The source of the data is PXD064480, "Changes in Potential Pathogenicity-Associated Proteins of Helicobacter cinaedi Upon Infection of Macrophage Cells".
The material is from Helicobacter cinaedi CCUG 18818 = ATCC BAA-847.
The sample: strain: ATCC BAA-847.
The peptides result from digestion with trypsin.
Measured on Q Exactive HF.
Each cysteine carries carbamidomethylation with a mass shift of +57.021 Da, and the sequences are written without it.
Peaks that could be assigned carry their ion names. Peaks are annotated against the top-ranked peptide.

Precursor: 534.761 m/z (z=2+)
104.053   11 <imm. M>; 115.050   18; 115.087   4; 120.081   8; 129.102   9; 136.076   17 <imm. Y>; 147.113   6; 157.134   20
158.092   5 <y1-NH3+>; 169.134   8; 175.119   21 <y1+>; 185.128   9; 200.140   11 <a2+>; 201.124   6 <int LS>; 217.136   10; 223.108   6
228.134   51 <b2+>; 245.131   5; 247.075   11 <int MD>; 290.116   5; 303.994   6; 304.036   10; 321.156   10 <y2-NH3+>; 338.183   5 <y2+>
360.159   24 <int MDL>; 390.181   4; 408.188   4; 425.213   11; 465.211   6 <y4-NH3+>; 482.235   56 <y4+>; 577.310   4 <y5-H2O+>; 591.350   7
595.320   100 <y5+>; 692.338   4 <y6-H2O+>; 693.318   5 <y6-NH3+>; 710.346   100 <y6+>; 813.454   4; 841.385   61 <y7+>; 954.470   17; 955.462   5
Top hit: INMDLSGYR (confidence 0.60) or INDMLSGYR (confidence 0.15) or something unlisted (confidence 0.25)
The peaks leave doubt about the order of one residue pair.